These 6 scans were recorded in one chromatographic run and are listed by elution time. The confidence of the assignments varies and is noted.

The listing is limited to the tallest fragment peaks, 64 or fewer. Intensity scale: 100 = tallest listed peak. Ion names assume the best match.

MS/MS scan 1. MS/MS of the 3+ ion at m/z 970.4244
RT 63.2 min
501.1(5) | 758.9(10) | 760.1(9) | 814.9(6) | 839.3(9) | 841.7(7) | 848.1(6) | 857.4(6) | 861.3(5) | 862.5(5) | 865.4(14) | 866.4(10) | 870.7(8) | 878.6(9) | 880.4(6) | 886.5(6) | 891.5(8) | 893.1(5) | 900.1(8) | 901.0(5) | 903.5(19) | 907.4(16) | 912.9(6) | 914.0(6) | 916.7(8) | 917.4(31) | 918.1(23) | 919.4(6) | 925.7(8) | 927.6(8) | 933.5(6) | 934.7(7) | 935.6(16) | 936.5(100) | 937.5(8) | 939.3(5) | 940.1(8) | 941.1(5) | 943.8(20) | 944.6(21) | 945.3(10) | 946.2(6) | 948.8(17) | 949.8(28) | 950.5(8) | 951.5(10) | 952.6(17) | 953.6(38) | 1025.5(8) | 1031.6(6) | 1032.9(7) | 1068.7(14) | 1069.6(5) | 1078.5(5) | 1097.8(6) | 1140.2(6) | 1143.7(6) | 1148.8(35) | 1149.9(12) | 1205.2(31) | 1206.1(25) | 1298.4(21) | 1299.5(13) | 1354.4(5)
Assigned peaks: 501.1 b4; 758.9 y13++; 903.5 y15++ or y22+++; 1068.7 y18++; 1148.8 y19++; 1205.2 y20++; 1298.4 y21++
First choice: NSLWIC[+57.0215]SNEEC[+57.0215]PGEC[+57.0215]LVTGQSH[+57.0215]FK (prob. 0.30) / anything else (prob. 0.70)
Observed mass: 2908.251 Da

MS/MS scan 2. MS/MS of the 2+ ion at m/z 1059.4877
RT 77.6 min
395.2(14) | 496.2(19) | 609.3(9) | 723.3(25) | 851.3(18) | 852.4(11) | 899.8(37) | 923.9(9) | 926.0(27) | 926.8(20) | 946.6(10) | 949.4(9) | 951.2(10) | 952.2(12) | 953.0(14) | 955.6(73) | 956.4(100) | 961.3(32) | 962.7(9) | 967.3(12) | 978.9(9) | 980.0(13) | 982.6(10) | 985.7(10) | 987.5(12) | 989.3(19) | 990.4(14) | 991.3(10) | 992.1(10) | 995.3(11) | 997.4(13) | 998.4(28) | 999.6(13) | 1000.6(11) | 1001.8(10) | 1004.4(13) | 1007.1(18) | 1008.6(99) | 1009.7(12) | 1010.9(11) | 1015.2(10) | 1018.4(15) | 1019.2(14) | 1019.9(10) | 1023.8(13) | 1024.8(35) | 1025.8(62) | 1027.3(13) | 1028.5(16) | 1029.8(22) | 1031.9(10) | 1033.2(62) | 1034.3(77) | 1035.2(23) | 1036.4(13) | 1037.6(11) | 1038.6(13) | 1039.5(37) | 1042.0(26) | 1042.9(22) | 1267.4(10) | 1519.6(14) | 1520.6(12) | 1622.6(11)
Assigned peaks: 395.2 y3; 496.2 y4; 609.3 y5; 723.3 y6; 851.3 y7; 852.4 y7 M+1; 923.9 y15++; 961.3 a8; 989.3 b8; 990.4 b8 M+1; 998.4 y8; 999.6 y8 M+1; 1267.4 b10; 1519.6 y12; 1520.6 y12 M+1; 1622.6 b13
First choice: [+57.0215]-LTVEVDC[+57.0215]DMFQNLTGYR (prob. 0.35) / anything else (prob. 0.65)
Observed mass: 2116.961 Da

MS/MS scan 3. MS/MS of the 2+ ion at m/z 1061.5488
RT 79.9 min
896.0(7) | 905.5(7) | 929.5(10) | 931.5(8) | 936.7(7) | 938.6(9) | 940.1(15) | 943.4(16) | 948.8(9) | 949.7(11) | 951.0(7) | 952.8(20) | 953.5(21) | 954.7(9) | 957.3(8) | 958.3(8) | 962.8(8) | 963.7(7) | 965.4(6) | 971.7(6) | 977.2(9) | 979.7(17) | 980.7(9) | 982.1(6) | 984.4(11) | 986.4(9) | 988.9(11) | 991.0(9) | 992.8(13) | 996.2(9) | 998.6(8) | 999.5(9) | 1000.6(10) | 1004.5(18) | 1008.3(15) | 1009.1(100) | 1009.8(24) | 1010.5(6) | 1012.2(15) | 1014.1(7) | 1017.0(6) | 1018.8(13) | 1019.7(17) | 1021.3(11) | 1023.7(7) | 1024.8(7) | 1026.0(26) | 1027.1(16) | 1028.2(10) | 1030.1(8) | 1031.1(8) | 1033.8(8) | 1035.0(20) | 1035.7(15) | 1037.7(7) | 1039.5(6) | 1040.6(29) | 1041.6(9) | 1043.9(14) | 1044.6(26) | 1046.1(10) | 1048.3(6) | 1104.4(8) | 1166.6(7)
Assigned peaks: 938.6 y9; 943.4 b9; 1000.6 b10; 1166.6 b12-H2O
First choice: LVSSKEDLAGPSAGSSSARFR (prob. 0.25) / [+57.0215]-GHSNIYEVFLTQTVDTLK (prob. 0.20) / anything else (prob. 0.55)
Observed mass: 2121.083 Da

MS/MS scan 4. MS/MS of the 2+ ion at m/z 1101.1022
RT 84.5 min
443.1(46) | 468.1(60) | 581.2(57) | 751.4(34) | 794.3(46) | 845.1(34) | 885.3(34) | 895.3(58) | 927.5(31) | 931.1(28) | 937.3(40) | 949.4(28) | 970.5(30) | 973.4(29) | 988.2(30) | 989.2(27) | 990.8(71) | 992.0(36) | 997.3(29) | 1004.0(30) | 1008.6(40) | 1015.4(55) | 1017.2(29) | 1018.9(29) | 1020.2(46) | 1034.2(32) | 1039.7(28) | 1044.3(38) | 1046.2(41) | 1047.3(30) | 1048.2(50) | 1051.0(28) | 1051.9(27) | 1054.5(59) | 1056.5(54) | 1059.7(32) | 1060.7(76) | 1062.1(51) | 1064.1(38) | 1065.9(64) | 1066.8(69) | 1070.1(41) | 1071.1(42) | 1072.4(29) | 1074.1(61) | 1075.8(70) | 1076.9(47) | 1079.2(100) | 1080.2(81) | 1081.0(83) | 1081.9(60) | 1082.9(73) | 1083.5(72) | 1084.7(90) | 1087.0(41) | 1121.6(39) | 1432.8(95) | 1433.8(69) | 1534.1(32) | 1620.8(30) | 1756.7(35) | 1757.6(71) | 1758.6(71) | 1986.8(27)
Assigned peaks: none
First choice: none found
Observed mass: 2200.190 Da

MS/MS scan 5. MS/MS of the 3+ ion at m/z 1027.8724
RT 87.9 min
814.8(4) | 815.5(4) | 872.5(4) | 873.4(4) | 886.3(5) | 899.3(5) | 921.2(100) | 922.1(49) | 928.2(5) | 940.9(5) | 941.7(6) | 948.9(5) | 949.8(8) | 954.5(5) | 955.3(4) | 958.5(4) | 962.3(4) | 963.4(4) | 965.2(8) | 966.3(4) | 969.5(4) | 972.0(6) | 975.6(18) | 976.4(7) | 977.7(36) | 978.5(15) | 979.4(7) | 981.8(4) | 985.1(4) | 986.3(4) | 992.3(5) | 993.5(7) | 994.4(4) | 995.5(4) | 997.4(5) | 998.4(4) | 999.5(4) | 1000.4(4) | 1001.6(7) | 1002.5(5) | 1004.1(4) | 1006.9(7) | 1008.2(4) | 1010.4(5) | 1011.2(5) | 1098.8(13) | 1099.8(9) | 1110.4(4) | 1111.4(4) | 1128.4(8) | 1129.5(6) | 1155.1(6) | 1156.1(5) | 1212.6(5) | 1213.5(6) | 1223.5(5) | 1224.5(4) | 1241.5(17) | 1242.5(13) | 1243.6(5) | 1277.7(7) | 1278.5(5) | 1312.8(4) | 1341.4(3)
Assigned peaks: 886.3 b9; 921.2 y17++; 965.2 y27-H2O+++; 977.7 y18++; 1098.8 y20++; 1128.4 b11; 1129.5 b11 M+1; 1241.5 b12; 1242.5 b12 M+1
First choice: GIETGAEDLEILPN[+0.9840]GLTFFSTGLKYPGIK (prob. 0.70) / anything else (prob. 0.30)
Observed mass: 3080.595 Da

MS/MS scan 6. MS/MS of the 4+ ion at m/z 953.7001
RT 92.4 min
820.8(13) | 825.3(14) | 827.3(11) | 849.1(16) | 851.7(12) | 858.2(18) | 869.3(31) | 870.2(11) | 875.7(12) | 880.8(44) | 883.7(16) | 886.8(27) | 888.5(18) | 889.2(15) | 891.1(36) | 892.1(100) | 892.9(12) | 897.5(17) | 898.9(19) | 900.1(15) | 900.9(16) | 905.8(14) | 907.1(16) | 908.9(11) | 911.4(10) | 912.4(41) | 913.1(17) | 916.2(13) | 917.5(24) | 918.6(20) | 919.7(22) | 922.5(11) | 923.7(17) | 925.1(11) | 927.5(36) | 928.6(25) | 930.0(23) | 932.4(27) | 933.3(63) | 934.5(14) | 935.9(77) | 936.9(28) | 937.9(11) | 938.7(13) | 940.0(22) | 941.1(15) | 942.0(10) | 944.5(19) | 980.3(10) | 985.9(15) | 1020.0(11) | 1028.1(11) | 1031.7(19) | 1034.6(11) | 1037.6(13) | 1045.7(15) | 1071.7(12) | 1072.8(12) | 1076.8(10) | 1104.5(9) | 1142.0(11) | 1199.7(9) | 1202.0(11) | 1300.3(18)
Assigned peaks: 944.5 y9; 1020.0 b17++
First choice: DSEQVDSWMSRQEAFLENEDLGNSVGSVEALLQK isolated at M+1 (prob. 0.55) / anything else (prob. 0.45)
Observed mass: 3810.771 Da (M+1 peak)

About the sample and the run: Enzymatic digestion was performed using trypsin. Fragmentation = CID. MS2 resolution: low (0.5 m/z tolerance).